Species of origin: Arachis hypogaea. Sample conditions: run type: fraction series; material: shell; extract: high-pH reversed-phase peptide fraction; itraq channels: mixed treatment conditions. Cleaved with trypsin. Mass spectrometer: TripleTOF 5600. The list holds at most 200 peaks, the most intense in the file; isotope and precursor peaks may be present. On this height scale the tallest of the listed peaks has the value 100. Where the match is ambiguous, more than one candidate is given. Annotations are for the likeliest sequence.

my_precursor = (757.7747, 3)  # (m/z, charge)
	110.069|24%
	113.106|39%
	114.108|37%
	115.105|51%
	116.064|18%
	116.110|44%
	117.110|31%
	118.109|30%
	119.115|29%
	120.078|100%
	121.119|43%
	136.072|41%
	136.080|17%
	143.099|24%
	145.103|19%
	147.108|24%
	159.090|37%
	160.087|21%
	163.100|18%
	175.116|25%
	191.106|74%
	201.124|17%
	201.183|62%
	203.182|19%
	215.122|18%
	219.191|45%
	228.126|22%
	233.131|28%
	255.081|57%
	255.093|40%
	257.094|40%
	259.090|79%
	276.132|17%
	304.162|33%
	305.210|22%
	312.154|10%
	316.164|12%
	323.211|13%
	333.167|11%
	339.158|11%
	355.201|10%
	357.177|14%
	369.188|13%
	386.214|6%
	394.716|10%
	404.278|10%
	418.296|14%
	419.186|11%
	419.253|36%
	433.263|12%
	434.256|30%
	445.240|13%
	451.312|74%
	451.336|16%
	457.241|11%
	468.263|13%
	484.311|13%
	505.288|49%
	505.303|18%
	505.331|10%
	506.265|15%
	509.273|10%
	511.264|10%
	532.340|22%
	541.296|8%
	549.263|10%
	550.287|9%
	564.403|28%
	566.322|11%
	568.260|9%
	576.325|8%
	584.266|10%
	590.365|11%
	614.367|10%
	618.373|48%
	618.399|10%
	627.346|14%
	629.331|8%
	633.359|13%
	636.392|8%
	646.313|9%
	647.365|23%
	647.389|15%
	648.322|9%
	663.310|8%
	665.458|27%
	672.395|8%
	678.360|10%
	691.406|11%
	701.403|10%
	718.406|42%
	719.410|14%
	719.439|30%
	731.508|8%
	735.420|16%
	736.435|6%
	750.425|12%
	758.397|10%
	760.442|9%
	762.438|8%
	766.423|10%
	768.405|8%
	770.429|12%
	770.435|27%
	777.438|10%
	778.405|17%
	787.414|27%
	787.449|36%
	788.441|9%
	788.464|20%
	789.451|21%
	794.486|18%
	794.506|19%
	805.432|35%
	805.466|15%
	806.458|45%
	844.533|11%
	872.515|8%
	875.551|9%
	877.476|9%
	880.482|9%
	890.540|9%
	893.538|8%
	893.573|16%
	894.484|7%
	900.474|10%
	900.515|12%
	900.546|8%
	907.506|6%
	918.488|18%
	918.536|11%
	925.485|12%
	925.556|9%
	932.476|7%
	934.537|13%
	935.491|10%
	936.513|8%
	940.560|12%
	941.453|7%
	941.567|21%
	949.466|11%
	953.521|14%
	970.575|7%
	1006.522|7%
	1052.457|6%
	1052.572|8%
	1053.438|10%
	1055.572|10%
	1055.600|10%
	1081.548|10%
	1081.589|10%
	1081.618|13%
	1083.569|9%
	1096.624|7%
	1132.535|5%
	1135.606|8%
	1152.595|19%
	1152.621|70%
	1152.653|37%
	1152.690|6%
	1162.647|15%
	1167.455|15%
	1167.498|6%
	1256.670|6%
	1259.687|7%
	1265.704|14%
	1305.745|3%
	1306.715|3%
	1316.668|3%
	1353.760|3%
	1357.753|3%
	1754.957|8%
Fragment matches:
451.312 → y1 +K[+304.2054]
564.403 → y2 +I
665.458 → y3 +T
794.486 → y4 +E
893.573 → y5 +V
434.256 → b1 +[+304.2054]-E
505.288 → b2 +A
618.373 → b3 +I
806.458 → b5 +TS
953.521 → b6 +F
1081.589 → b7 +Q
1152.621 → b8 +A
1265.704 → b9 +L
875.551 → y5-18
701.403 → b4-18
788.441 → b5-18
1135.606 → b8-17
113.106 → reporter ion
114.108 → reporter ion
115.105 → reporter ion
116.110 → reporter ion
117.110 → reporter ion
118.109 → reporter ion
119.115 → reporter ion
121.119 → reporter ion
Candidates, best first: {"[+304.2054]-EAITSFQALLVETIK[+304.2054]": "very strong, 99%"}
Elemental formula: C90[13C]14H175N23[15N]2O30 | Mass error: -14.3 ppm | Order not shown by the fragments: T4-S5